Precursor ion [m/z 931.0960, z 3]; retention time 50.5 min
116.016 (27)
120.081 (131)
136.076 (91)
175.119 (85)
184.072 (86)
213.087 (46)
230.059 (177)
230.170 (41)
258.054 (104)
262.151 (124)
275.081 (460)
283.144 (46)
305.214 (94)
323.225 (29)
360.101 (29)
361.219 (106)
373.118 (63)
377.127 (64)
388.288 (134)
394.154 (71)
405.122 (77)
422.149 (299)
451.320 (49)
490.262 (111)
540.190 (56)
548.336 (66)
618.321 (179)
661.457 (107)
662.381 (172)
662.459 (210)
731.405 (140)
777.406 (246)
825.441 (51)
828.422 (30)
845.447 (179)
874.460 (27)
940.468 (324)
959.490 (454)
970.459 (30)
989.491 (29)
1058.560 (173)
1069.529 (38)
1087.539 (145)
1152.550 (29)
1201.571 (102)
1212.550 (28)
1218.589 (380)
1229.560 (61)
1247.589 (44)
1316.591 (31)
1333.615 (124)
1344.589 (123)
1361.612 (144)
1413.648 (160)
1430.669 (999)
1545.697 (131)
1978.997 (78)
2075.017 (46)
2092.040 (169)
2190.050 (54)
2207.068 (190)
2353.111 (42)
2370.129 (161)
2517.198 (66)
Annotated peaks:
y1 +R: 175.119
y2 +S: 262.151
y3 +V: 361.219
y4 +E: 490.262
y5 +Q: 618.321
y6 +L: 731.405
y7 +N: 845.447
y8 +N: 959.490
y9 +V: 1058.560
y10 +C[Carbamidomethyl]: 1218.589
y11 +D: 1333.615
y12 +P: 1430.669
y13 +D: 1545.697
y15 +NK[TMTpro]: 2092.040
y16 +D: 2207.068
y17 +Y: 2370.129
y18 +F: 2517.198
b2 +C[Carbamidomethyl]N: 275.081
b3 +F: 422.149
b8: 1361.612
y7-NH3: 828.422
y10-NH3: 1201.571
y11-NH3: 1316.591
y12-NH3: 1413.648
y15-NH3: 2075.017
y16-NH3: 2190.050
y17-NH3: 2353.111
b2-NH3: 258.054
b3-NH3: 405.122
b7-NH3: 1229.560
b8-NH3: 1344.589
a3: 394.154
internal DP: 213.087
internal PDC[Carbamidomethyl]: 373.118
internal K[TMTpro]D: 548.336
internal DNK[TMTpro]: 662.381
internal DNK[TMTpro]D: 777.406
internal YDNK[TMTpro]: 825.441
imm(F): 120.081
imm(Y): 136.076
intact tag: 305.214
Possible sequences:
1. C[Carbamidomethyl]NFYDNK[TMTpro]DPDC[Carbamidomethyl]VNNLQEVSR (confidence 0.99)
Molecular formula: C110[13C]7H180N32[15N]2O41S2
Theoretical neutral mass: 2790.2662 Da
Precursor mass error: -0.0 ppm
Share of listed intensity explained: 78%
Observed mass: 2790.266 Da
Stretches of unproven order: C1-N2, N6-K7

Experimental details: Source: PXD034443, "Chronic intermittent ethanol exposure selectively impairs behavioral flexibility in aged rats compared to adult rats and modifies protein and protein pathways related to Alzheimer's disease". Sampled organism(s): Rattus norvegicus. The digest was prepared with trypsin. MS instrument: Q Exactive HF.